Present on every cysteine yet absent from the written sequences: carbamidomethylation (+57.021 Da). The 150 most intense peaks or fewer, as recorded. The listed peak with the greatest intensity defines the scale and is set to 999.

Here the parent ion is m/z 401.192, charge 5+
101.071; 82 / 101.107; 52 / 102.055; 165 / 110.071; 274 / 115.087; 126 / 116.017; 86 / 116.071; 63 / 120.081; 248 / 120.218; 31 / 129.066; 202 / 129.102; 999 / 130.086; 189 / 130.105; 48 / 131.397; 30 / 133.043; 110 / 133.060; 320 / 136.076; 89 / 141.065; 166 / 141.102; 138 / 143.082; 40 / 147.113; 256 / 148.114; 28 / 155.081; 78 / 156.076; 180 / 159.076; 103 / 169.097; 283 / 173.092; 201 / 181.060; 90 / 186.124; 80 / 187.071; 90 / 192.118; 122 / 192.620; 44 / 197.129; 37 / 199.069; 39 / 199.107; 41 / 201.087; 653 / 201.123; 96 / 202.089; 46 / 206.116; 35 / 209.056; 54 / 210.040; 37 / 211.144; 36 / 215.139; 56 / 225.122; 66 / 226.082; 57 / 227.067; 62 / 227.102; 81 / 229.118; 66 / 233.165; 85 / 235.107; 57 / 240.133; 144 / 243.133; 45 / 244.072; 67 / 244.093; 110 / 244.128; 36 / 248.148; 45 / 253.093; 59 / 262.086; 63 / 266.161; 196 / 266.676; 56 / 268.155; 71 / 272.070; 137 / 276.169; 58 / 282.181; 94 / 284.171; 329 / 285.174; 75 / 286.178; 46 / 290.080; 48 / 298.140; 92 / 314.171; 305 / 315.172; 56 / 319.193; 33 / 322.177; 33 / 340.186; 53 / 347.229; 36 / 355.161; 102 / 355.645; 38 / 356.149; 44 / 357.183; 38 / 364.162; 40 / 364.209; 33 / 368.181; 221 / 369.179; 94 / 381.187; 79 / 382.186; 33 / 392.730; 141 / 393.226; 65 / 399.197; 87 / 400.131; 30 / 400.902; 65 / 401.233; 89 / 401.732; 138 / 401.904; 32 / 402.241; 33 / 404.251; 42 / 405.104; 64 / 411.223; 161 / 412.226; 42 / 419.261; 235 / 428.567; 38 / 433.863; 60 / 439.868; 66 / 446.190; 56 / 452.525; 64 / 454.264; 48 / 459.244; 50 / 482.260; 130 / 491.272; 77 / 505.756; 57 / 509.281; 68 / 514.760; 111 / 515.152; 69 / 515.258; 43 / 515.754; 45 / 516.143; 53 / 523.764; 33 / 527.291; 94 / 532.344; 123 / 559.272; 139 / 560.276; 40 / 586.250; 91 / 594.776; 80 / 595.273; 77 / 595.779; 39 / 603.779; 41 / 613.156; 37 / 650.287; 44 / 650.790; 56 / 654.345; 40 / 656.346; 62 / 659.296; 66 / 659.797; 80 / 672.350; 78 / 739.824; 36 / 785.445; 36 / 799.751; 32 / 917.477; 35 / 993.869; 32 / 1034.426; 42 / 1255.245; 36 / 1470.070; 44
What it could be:
#1 AELPAADQCEDFKKDHK: secure
Elemental formula: C85H132N24O30S
Backbone bonds with an ion: 12 of 16
Residues the ladder does not order: A1-E2, A6-Q8, F12-K13
Assignments:
Imm-Q: 101.071
Imm-K: 101.107
Imm-E: 102.055
Imm-H: 110.071
Imm-F: 120.081
y1-H2O: 129.102
y1-NH3: 130.086
y1-H2O 13C: 130.105
Imm-C(cam): 133.043
y1: 147.113
y1 13C: 148.114
a2: 173.092
b2: 201.087
b2 13C: 202.089
internal-PAA: 240.133
y2-H2O: 266.161
y6^3: 268.155
internal-LPA: 282.181
y2: 284.171
y2 13C: 285.174
b3: 314.171
b3 13C: 315.172
y5-H2O^2: 319.193
internal-ELP-H2O: 322.177
internal-ELP: 340.186
internal-PAAD: 355.161
y3-H2O: 381.187
y6-H2O^2: 392.730
y3: 399.197
internal-CED: 405.104
b4: 411.223
b4 13C: 412.226
a5: 454.264
y7^2: 459.244
b5: 482.260
y4-H2O: 509.281
y8-H2O^2: 514.760
y8-H2O^2 13C: 515.258
y8^2: 523.764
y4: 527.291
y9-H2O^2: 594.776
y9-H2O^2 13C: 595.273
y9-H2O^2 13C2: 595.779
y9^2: 603.779
y10-NH3^2: 659.296
y10-NH3^2 13C: 659.797
y7: 917.477
Likely co-fragmented peptide: DSKDLLLSGKK (3+), giving y4 419.261, b4 446.190, y5 532.344, b5 559.272, b6 672.350

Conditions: The sample comes from Salmo salar. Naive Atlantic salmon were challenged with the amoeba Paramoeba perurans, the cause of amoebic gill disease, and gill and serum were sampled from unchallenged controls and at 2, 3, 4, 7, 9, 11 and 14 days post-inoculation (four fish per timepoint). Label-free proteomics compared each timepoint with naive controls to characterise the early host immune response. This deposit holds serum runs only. Enzyme: trypsin. Instrument: Q Exactive; fragmentation: HCD.